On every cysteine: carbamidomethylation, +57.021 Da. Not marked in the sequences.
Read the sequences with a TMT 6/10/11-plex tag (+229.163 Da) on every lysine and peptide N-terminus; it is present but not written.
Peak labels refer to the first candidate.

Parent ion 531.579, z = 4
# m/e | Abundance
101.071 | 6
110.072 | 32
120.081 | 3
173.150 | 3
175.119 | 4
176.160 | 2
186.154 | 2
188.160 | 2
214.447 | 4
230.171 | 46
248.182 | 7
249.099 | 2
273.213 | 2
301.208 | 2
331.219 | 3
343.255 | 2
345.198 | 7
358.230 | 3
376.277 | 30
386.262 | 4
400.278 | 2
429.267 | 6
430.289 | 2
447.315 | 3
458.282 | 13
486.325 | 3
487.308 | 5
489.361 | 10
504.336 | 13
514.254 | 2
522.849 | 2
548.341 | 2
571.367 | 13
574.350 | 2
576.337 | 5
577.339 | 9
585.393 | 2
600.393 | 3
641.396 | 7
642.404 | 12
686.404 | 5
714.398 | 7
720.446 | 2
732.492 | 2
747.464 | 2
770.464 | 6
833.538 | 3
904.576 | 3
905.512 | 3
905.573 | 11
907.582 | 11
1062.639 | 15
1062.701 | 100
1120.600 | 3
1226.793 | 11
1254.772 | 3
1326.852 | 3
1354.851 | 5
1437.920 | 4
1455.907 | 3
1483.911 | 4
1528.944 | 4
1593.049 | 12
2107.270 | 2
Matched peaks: y(1)+ 376.28, y(2)+ 504.34, y(3)+ 641.40, y(6)+ 1254.77, b(1)+ 345.20, b(2)+ 458.28, b(3)+ 571.37, b(4)+ 642.40, b(5)+ 770.46, b(7)+ 1226.79, b(8)+ 1354.85, y(2)-H2O+ 486.33, y(2)-NH3+ 487.31, a(2)+ 430.29, a(8)+ 1326.85, internal QVK 585.39, immonium Q 101.07, immonium H 110.07, cleaved tag 230.17
Peptide candidates:
  DILAQVKQQHQK, probability 0.99
Theoretical neutral mass: 2122.2831 Da
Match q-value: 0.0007
From protein: Insulin-like growth factor 2 mRNA-binding protein 1 (IGF2BP1, Q9NZI8)
Measured neutral mass: 2122.287 Da

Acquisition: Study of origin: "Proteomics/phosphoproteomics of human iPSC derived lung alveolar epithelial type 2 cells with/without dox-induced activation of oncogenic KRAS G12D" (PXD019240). Organism: Homo sapiens. Human iPSC-derived alveolar epithelial type 2 cells (iAEC2s) engineered with a doxycycline-inducible oncogenic KRAS G12D cassette were used to model the earliest events of lung adenocarcinoma initiation. Dox-exposed and vehicle-exposed cells were compared by TMT-labelled deep proteomics and phosphoproteomics; all eight samples were pooled in one TMT set, so every run holds both conditions. Sample details: strain: iPSC line with NKX2-1 GFP and SFTPC tdTomato reporters; material: iPSC-derived alveolar epithelial type 2 cells; genotype: doxycycline-inducible KRAS G12D in AAVS1; extract: whole proteome; tmt mix: doxycycline vs vehicle. Protease used: trypsin. The data come from Q Exactive HF-X. These are deconvoluted peaks, so an ion of higher charge, the precursor included, can appear at its 1+ m/z.